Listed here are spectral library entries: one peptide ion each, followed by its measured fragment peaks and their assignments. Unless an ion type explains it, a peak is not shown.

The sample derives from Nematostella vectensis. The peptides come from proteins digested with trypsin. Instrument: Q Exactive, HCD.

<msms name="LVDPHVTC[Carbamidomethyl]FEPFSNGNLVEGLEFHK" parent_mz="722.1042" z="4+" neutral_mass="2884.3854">
<mz>213.160 225.123 266.161 284.171 328.188 332.163 334.188 350.148 421.215 431.241 435.237 446.203 449.214 542.274 560.283 562.300 563.290 595.266 617.267 678.845 730.385 742.333 762.414 795.900 835.419 835.914 841.418 844.424 859.430 904.437 922.445 958.502 1069.514 1071.581 1185.629 1186.627 1198.557 1242.643 1356.685 1443.721</mz>
<RelativeIntensity>38 10 17 30 15 15 13 10 10 31 11 8 11 9 20 13 16 14 25 8 80 18 13 14 16 28 28 84 100 8 31 66 23 26 12 13 37 17 11 22</RelativeIntensity>
<annotation>"b_2" "y_5^3+" "y_2-H2O" "y_2" "b_3" "internal-PFS" "internal-PHV" "internal-DPH" "y_7-H2O^2+" "y_3" "internal-PHVT" "internal-PFSN" "internal-VDPH" "y_4-H2O" "y_4" "b_5" "y_15^3+" "internal-PHVTC[Carbamidomethyl]" "internal-PFSNGN" "y_12^2+" "y_6" "internal-PHVTC[Carbamidomethyl]F" "b_7" "y_14^2+" "y_15-H2O^2+" "y_15-NH3^2+" "y_7-H2O" "y_15^2+" "y_7" "b_8-H2O" "b_8" "y_8" "b_9" "y_9" "y_10" "y_10 iso1" "b_10" "y_11" "y_12" "y_13"</annotation>
</msms>
Match probability: 99%

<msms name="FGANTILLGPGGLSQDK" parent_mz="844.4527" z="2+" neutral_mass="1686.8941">
<mz>120.081 129.102 147.113 173.128 177.101 198.087 201.123 205.097 215.139 216.098 228.134 243.108 262.140 276.135 287.136 311.172 329.182 344.156 372.187 390.174 412.217 473.213 474.202 477.230 491.224 576.312 586.298 587.284 604.308 647.333 699.380 700.368 801.409 812.465 813.444 840.419 858.430 971.514 1084.599 1197.679</mz>
<RelativeIntensity>26 10 5 4 3 4 6 12 4 5 15 5 4 8 4 8 4 5 2 9 6 11 5 19 7 4 12 9 6 5 7 7 43 4 6 7 100 45 51 13</RelativeIntensity>
<annotation>"imm F" "y_1-H2O" "y_1" "internal-LS-CO" "a_2" "internal-NT-H2O" "internal-LS" "b_2" "internal-TI" "internal-NT" "internal-GGL" "internal-GAN" "y_2" "b_3" "internal-ANT" "internal-NTI-H2O" "internal-NTI" "internal-GANT" "y_3-H2O" "b_4" "internal-PGGLS" "b_5-H2O" "b_5-NH3" "y_4" "b_5" "a_6" "b_6-H2O" "b_6-NH3" "b_6" "y_6" "b_7-H2O" "b_7-NH3" "y_8" "b_8-H2O" "b_8-NH3" "y_9-H2O" "y_9" "y_10" "y_11" "y_12"</annotation>
</msms>
Match probability: 99%

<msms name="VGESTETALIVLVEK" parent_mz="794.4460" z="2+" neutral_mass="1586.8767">
<mz>129.102 130.086 147.113 157.097 258.145 274.103 286.140 286.176 373.172 375.223 488.308 587.378 700.461 813.541 884.581 985.631 1114.684 1215.733 1302.757</mz>
<RelativeIntensity>100 48 94 50 26 22 30 12 11 24 25 26 22 24 26 37 21 19 15</RelativeIntensity>
<annotation>"a_2" "y_1-NH3" "y_1" "b_2" "a_3" "internal-GES" "b_3" "internal-TAL" "b_4" "y_3" "y_4" "y_5" "y_6" "y_7" "y_8" "y_9" "y_10" "y_11" "y_12"</annotation>
</msms>
Match probability: 99%